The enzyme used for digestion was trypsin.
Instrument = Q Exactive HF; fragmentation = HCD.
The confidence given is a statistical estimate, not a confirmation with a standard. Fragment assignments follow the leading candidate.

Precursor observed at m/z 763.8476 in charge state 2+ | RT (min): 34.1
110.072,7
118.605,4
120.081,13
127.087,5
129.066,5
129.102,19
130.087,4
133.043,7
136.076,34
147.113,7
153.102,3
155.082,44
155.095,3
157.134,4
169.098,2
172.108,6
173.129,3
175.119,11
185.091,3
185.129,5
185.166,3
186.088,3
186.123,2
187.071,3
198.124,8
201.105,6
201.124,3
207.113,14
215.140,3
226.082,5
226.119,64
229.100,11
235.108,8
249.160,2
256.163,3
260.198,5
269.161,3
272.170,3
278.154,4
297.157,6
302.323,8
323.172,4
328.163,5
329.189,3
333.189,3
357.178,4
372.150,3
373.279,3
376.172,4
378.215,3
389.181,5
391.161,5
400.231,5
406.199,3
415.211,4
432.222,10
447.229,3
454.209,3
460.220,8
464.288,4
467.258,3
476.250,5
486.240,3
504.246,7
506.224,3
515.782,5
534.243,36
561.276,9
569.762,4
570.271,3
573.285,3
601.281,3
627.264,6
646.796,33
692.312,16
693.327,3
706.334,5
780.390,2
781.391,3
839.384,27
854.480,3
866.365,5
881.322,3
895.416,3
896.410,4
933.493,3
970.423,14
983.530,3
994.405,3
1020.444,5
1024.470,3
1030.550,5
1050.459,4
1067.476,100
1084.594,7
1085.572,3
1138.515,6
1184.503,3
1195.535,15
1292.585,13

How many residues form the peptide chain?
A total of 14 residues.

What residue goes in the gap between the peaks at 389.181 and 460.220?
A residue mass of 71.037, that of alanine (A), matches the observed gap of 71.039.

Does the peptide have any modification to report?
No reportable modification.

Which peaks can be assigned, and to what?
y1 175.119; y3 333.189; y4 447.229; y5 561.276; y6 692.312; y7 839.384; y8 970.423; y9 1067.476; y9²⁺ 534.243; y10 1138.515; y10²⁺ 569.762; y11 1195.535; y12 1292.585; y12²⁺ 646.796; b2 235.108; b4 389.181; b5 460.220; y9-NH3 1050.459; a2 207.113; a5 432.222; internal-PG-CO 127.087; internal-GA 129.066; internal-PG 155.082; internal-AP 169.098; internal-PM-CO 201.105; internal-APG 226.119; internal-PM 229.100; internal-APGA 297.157; internal-PGAP 323.172; internal-PGAPM 454.209; internal-PGAPMF 601.281; F immonium 120.081; Y immonium 136.076

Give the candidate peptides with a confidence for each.
YAPGAPMFMNNGTR (confidence 99%)

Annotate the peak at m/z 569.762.
The ion y10²⁺ gives the peak at m/z 569.762; it corresponds to the last 10 residues (APMFMNNGTR), charge 2+.